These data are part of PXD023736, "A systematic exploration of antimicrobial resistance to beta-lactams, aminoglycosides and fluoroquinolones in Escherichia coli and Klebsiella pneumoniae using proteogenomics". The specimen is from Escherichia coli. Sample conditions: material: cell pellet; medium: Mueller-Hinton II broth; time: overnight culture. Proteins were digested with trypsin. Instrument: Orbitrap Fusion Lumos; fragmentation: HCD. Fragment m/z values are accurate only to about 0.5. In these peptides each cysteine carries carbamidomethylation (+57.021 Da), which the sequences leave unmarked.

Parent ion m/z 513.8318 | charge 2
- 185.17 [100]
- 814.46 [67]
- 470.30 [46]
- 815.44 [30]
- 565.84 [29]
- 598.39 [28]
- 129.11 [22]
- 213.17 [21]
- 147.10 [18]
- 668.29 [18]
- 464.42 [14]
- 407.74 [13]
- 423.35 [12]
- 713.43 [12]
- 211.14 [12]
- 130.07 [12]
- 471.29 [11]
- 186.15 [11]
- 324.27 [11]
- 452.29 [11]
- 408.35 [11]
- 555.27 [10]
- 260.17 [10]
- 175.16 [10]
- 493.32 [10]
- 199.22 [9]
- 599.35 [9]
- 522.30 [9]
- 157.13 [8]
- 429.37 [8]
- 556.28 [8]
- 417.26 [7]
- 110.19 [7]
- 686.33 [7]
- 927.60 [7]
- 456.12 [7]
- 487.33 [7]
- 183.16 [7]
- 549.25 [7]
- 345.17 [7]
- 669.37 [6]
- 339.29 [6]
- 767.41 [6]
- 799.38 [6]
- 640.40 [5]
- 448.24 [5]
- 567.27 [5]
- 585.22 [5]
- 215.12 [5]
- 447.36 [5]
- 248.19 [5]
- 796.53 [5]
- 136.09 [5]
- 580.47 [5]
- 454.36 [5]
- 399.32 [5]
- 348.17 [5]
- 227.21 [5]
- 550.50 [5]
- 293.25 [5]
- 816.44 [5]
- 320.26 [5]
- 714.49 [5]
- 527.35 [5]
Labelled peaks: 147.10 is y1 +K; 260.17 is y2 +I; 470.30 is y4 +PI; 598.39 is y5 +K; 713.43 is y6 +D; 814.46 is y7 +T; 407.74 is y7 2+; 927.60 is y8 +I; 464.42 is y8 2+; 213.17 is b2 +VI; 767.41 is b7; 129.11 is y1-H2O; 452.29 is y4-H2O; 796.53 is y7-H2O; 185.17 is a2; 471.29 is y4 isotope; 599.35 is y5 isotope; 714.49 is y6 isotope; 815.44 is y7 isotope
Suggested sequence: VITDKPIIK
Confidence: confident
PTMs: none
Elemental formula: C48H87N11O13
Theoretical neutral mass: 1025.6485 Da
Mass error: +0.5 ppm
Backbone bonds with an ion: 7 of 8
From protein: Hydrogenase-1 small chain (hyaA, P69739)
Residues: 182-190
Taxon: Escherichia coli
Precursor neutral mass: 1025.649 Da